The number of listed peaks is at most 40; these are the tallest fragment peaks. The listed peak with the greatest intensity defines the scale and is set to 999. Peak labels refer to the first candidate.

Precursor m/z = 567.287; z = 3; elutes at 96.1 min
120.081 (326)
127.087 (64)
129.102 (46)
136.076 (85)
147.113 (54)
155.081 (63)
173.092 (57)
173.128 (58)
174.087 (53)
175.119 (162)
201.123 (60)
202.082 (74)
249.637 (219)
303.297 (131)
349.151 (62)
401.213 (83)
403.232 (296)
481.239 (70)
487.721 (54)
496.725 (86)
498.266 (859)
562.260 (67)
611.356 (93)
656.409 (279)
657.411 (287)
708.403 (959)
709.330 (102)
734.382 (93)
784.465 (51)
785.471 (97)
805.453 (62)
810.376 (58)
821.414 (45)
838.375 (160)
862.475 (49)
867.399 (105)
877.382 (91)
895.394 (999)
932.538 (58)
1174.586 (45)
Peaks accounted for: Imm-F = 120.081, int GP-CO = 127.087, int GP = 155.081, y1 = 175.119, y4^2 = 249.637, y3 = 401.213, y7^2 = 403.232, y4-NH3 = 481.239, b8-H2O^2 = 487.721, b8^2 = 496.725, y4 = 498.266, b4 = 562.260, y5 = 611.356, y6 = 708.403, b5 = 709.330, y7 = 805.453, a6 = 810.376, b6 = 838.375, y8 = 862.475, a7 = 867.399, b7-H2O = 877.382, b7 = 895.394
Possible sequences:
* FREEFEGPPLPPER (prob. 0.99)
Formula: C78H114N20O23; Theoretical neutral mass: 1698.8366 Da; Matched intensity: 75%; Bond coverage: 9 of 13; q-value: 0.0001; Measured neutral mass: 1698.839 Da; Residues the ladder does not order: F1-E4, P12-E13

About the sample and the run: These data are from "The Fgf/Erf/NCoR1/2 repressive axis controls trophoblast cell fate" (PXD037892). Sample from Mus musculus. Recorded for this sample: strain: TSGFP trophoblast stem cell line; material: trophoblast stem cells; genotype: Tbl1x-3xFlag overexpression; treatment: PD0325901; dose: 3 µM; extract: anti-FLAG co-immunoprecipitation of nuclear extract, on-bead digest; method: Q Exactive HF. Proteins were cut into peptides with trypsin. Fragmented using HCD.